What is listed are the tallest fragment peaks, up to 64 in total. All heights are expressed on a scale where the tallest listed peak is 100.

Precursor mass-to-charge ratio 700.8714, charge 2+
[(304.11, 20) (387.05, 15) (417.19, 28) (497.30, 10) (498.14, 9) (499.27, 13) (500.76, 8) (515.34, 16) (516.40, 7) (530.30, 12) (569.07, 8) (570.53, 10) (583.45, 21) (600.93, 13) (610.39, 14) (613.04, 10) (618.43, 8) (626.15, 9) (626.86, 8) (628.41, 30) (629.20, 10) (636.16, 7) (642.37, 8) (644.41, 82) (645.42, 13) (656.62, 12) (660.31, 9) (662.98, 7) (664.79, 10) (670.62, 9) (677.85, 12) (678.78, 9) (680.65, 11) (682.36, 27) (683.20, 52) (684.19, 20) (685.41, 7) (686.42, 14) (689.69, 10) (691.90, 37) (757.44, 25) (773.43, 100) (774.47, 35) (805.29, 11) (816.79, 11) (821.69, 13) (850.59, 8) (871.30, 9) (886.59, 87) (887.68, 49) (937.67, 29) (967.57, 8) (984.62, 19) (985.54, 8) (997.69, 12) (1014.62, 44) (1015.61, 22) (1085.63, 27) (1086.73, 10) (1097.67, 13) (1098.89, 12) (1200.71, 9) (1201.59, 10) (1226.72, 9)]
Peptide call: LSDAQLENILER
Assignment confidence: 99%
Lower-ranked matches: none close
Modifications: none
Calculated monoisotopic mass: 1399.7307 Da
Share of listed intensity explained: 62%
Bonds covered: 10 of 11
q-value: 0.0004
Protein match: Uncharacterized protein (SAMN02745229_04124, A0A1M6GQI3)
Organism: Butyrivibrio fibrisolvens
Precursor neutral mass: 1399.728 Da
Matched peaks: 773.43 y6 | 886.59 y7 | 644.41 y5 | 887.68 y7 iso1 | 1014.62 y8 | 691.90 parent-H2O 2+ | 774.47 y6 iso1 | 628.41 b6 | 417.19 y3 | 1085.63 y9 | 757.44 b7 | 1015.61 y8 iso1 | 304.11 y2 | 984.62 b9 | 515.34 b5 | 610.39 b6-H2O | 645.42 y5 iso1 | 1097.67 b10 | 600.93 y10 2+ | 530.30 y4 | 1086.73 y9 iso1 | 497.30 b5-H2O | 1200.71 y10 | 1226.72 b11 | 985.54 b9 iso1 | 967.57 b9-NH3 | 516.40 b5 iso1

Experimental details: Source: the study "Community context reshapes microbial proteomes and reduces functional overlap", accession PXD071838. Seven gut bacterial species were grown in YCFA medium with wheat straw fiber or fructose as single cultures, pairwise cultures and four-member consortia to test how community partners reshape each species' proteome. Cell pellets and culture supernatants were profiled by GeLC-MS/MS or fractionated shotgun proteomics. The digest was prepared with trypsin. Tandem mass spectra were obtained by CID. The fragment scans are low resolution (about ±0.5 m/z).